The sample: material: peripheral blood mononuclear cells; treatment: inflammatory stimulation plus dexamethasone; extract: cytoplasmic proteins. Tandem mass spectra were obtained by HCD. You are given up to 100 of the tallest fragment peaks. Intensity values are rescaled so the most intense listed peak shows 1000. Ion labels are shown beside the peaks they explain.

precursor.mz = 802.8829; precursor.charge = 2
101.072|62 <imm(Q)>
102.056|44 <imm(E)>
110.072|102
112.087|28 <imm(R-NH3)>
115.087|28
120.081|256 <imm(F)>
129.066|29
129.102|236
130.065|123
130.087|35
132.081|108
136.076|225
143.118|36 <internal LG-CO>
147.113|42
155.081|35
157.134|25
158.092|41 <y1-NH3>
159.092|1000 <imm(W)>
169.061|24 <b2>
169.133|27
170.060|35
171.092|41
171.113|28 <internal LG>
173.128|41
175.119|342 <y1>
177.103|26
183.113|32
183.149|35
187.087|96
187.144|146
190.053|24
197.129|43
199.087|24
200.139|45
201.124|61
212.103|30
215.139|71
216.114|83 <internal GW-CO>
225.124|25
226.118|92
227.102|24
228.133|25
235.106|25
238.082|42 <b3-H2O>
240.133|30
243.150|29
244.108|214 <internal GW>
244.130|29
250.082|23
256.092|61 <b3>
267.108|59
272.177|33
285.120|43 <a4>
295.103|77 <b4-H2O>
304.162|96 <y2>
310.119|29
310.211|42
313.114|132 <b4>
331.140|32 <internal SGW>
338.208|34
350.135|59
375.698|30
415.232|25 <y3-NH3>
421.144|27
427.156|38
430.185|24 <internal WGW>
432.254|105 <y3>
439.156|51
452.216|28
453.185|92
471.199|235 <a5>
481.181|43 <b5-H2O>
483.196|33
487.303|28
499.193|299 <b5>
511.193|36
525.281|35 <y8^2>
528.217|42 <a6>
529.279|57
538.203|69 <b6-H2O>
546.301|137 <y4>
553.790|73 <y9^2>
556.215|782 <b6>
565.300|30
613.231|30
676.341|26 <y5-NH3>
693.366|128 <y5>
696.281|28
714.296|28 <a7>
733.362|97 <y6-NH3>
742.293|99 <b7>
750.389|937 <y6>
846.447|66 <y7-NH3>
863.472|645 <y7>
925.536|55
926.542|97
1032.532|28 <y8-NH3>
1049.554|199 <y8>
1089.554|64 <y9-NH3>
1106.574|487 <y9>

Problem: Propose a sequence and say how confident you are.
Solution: [Gln->pyro-Glu]-QGSGWGWLGFNKER 0.99

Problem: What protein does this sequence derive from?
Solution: Superoxide dismutase [Mn], mitochondrial (SOD2, P04179), residues 143 to 156.

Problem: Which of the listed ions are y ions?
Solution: y1, y2, y3, y4, y5, y6, y7, y8 and y9.

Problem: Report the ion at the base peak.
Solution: That's imm(W) at m/z 159.092, in other words the immonium ion of tryptophan.